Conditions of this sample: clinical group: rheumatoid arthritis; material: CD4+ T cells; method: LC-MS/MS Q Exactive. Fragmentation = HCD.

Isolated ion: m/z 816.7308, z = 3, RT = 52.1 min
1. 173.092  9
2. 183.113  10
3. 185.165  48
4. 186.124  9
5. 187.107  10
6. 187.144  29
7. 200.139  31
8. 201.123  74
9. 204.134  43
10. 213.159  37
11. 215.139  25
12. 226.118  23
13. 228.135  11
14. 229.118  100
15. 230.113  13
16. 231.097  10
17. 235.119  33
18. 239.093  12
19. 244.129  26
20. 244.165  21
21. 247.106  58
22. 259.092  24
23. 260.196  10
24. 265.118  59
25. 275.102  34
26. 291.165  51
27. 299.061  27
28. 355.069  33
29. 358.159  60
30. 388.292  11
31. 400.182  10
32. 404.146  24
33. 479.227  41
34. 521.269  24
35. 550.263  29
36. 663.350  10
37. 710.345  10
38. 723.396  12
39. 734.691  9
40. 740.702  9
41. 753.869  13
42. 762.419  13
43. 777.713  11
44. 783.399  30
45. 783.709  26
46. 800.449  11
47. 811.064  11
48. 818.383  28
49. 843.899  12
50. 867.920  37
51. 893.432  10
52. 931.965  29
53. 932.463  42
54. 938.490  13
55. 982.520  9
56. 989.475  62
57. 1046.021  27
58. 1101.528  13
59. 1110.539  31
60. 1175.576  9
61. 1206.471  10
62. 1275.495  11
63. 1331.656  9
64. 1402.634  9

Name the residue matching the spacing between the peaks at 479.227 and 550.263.
The spacing comes out at 71.036. That corresponds to alanine (A), residue mass 71.037.

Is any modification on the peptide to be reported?
None.

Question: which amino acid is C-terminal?
K = lysine.

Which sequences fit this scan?
1) VEELDKVESQEREDVLAGMSGK	99%

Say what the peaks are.
229.118 (b2) | 201.123 (a2) | 989.475 (y18²⁺) | 358.159 (b3) | 291.165 (y3) | 185.165 (internal VL-CO) | 204.134 (y2) | 932.463 (y17²⁺ M+1) | 479.227 (y5) | 867.920 (y16²⁺) | 213.159 (internal VL) | 1110.539 (y20²⁺) | 931.965 (y17²⁺) | 550.263 (y6) | 818.383 (y15²⁺) | 1046.021 (y19²⁺) | 783.709 (y21³⁺) | 244.129 (internal DK) | 259.092 (internal EE) | 762.419 (y8) | 753.869 (y14²⁺) | 1101.528 (y20-H2O²⁺) | 843.899 (b14²⁺) | 811.064 (precursor-NH3³⁺) | 187.107 (y2-NH3) | 231.097 (internal EE-CO) | 663.350 (y7) | 710.345 (y13²⁺) | 893.432 (b15²⁺) | 186.124 (y2-H2O) | 740.702 (y20³⁺)